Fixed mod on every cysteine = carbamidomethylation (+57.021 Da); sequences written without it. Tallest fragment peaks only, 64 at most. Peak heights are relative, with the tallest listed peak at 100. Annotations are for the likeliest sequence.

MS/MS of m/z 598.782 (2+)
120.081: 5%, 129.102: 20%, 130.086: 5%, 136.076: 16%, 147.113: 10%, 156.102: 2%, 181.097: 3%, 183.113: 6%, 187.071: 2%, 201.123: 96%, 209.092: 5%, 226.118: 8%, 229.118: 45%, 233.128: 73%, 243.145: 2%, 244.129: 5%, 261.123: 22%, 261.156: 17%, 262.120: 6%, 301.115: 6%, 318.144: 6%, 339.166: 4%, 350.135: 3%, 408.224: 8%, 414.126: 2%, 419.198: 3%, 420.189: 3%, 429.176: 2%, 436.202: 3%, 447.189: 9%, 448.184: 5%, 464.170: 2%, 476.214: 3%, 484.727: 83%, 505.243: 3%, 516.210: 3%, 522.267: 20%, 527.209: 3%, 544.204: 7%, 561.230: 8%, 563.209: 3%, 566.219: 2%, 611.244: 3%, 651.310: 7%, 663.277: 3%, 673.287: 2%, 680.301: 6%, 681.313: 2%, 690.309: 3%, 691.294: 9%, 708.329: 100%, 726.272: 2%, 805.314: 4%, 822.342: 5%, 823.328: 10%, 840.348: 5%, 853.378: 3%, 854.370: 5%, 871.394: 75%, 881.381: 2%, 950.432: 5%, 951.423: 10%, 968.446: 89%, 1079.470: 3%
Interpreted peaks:
  147.113 y1 +K
  261.156 y2 +N
  408.224 y3 +F
  522.267 y4 +N
  651.310 y5 +E
  708.329 y6 +G
  871.394 y7 +Y
  436.202 y7++
  968.446 y8 +P
  484.727 y8++
  229.118 b2 +VE
  129.102 y1-H2O
  130.086 y1-NH3
  243.145 y2-H2O
  244.129 y2-NH3
  505.243 y4-NH3
  853.378 y7-H2O
  854.370 y7-NH3
  950.432 y8-H2O
  951.423 y8-NH3
  476.214 y8-NH3++
  1079.470 y9-H2O
  201.123 a2
  187.071 GE internal
  233.128 PY-CO internal
  261.123 PY internal
  262.120 NF internal
  301.115 GEN internal
  318.144 PYG internal
  350.135 YGE internal
  447.189 EPYG internal
  448.184 GENF internal
  561.230 PYGEN internal
  120.081 imm(F)
  136.076 imm(Y)
Proposed sequence: VEPYGENFNK, probability 99%
PTMs: none
Molecular formula: C54H77N13O18
Calculated mass: 1195.5510 Da
Explained intensity: 87%
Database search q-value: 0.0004
Source protein: Apolipoprotein A-IV (APOA4, P06727)
Organism: Homo sapiens
Order not shown by the fragments: V1-E2

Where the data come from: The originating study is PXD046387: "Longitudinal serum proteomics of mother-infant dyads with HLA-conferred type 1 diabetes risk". Organism(s): Homo sapiens. Conditions of this sample: material: serum; clinical group: HLA-conferred type 1 diabetes risk; time: time of delivery. The digestion used trypsin. How were the spectra acquired? On Q Exactive HF, using HCD.